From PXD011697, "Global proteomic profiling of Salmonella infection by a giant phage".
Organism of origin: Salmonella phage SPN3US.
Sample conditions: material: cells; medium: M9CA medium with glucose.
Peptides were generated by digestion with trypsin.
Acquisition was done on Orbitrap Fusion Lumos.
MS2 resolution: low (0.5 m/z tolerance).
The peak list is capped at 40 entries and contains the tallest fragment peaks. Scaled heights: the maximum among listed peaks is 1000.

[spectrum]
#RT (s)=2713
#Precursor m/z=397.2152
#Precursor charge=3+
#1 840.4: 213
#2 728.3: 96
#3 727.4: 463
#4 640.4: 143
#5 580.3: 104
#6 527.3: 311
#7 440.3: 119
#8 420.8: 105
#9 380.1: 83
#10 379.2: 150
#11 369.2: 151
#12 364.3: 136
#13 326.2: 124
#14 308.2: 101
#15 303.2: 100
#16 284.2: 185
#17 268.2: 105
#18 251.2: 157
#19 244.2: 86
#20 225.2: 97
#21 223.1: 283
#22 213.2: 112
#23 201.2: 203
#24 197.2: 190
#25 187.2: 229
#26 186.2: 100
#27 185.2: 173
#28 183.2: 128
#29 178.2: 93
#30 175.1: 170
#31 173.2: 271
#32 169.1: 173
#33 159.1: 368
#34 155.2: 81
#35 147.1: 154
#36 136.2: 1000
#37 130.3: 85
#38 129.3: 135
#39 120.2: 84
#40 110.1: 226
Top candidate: YSVLSLSHQR
Confidence: 99%
Modifications: none | Elemental formula: C52H84N16O16 | Calculated mass: 1188.6251 Da | Backbone bonds with an ion: 8 of 9 | Order not fixed by the main ion series: Y1-S2
Fragment matches: immonium H (110.1), immonium Y (136.2), y1+ (175.1), a2+ (223.1), b2+ (251.2), y2+ (303.2), y6++ (364.3), y7++ (420.8), y3+ (440.3), y4+ (527.3), y5+ (640.4), y6+ (727.4), y6+ M+1 (728.3), y7+ (840.4)